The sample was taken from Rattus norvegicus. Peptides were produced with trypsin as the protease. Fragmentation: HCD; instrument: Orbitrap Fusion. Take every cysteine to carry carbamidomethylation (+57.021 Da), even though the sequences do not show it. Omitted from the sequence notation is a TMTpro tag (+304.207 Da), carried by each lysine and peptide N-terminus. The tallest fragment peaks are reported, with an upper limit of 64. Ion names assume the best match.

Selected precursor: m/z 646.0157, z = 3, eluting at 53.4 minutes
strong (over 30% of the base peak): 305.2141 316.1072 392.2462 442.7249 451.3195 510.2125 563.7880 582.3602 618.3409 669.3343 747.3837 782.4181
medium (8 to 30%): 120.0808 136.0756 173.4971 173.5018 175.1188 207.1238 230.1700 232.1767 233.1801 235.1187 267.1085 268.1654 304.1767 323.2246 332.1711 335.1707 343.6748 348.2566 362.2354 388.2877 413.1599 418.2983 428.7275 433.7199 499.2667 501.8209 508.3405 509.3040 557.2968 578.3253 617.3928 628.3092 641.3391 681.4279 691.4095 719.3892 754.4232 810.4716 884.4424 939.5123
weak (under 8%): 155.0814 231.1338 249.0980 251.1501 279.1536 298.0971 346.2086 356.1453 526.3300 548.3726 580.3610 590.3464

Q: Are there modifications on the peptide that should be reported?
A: No reportable modification.

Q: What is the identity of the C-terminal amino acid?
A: Lysine, written K.

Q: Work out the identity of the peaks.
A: 451.3195 is y1 +K; 582.3602 is y2 +M; 681.4279 is y3 +V; 810.4716 is y4 +E; 939.5123 is y5 +E; 392.2462 is b1 +S; 618.3409 is b3 +PE; 747.3837 is b4 +E; 884.4424 is b5 +H; 442.7249 is b5^2; 499.2667 is b6^2 +L; 563.7880 is b7^2 +E; 628.3092 is b8^2 +E; 433.7199 is b5-H2O^2; 590.3464 is a3; 719.3892 is a4; 356.1453 is int(PEE); 305.2141 is cleaved tag

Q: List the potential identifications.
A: SPEEHLEEVMK (confident)